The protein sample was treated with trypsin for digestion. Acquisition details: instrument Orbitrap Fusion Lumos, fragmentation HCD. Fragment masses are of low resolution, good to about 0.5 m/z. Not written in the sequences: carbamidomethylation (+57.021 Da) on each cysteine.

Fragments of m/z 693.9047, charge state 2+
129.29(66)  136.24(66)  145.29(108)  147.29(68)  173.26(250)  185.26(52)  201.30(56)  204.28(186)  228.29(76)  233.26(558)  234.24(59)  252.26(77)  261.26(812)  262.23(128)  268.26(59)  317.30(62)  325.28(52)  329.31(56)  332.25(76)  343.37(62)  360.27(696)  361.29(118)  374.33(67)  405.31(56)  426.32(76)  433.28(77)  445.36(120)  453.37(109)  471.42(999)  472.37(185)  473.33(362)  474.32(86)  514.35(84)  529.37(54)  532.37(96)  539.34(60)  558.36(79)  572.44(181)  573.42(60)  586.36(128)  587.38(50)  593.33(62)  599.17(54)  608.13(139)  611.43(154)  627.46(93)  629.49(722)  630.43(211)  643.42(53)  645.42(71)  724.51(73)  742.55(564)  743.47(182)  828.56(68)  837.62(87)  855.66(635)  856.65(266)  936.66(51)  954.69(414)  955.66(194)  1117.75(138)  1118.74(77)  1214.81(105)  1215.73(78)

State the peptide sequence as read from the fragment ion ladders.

Charge 2+ and m/z 693.9047 put the neutral mass of the precursor at 1385.795 Da.

y ladder from the C-terminus, baseline water + proton = 19.018:
y1 147.29: +128.27 = K/Q
y2 204.28: +56.99 = G
y3 317.30: +113.02 = L/I
y4 374.33: +57.03 = G
y5 471.42: +97.09 = P
y6 572.44: +101.02 = T
y7 629.49: +57.05 = G
y8 742.55: +113.06 = L/I
y9 855.66: +113.11 = L/I
y10 954.69: +99.03 = V
y11 1117.75: +163.06 = Y
y12 1214.81: +97.06 = P
Going from the last y ion to the whole peptide (MH+): 171.99 = a gap that could be A + T, or D + G

Here is the b series, read from the N-terminus and starting from a proton (1.007):
b2 173.26: +172.25 = a gap that could be A + T, or D + G
b4 433.28: +260.02 = a gap that could be E + M, or F + L/I, or L/I + M(+15.99), or P + Y
b5 532.37: +99.09 = V
b6 645.42: +113.05 = L/I

Partial sequence: [172.25]PYVLLGTPGLG(K/Q). Read L as L or I.

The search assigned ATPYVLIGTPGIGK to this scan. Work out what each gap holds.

- AT: calculated 172.085, observed 172.25
Total: 1385.792 Da calculated, 1385.795 Da from the precursor.

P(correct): 0.99
Peak annotations: 129.29 -> y1-H2O | 136.24 -> imm(Y) | 145.29 -> a2 | 147.29 -> y1 | 173.26 -> b2 | 204.28 -> y2 | 252.26 -> b3-H2O | 317.30 -> y3 | 374.33 -> y4 | 405.31 -> a4 | 433.28 -> b4 | 453.37 -> y5-H2O | 471.42 -> y5 | 472.37 -> y5+i | 514.35 -> b5-H2O | 532.37 -> b5 | 572.44 -> y6 | 573.42 -> y6+i | 608.13 -> y12^2 | 611.43 -> y7-H2O | 627.46 -> b6-H2O | 629.49 -> y7 | 630.43 -> y7+i | 645.42 -> b6 | 724.51 -> y8-H2O | 742.55 -> y8 | 743.47 -> y8+i | 837.62 -> y9-H2O | 855.66 -> y9 | 856.65 -> y9+i | 936.66 -> y10-H2O | 954.69 -> y10 | 955.66 -> y10+i | 1117.75 -> y11 | 1118.74 -> y11+i | 1214.81 -> y12 | 1215.73 -> y12+i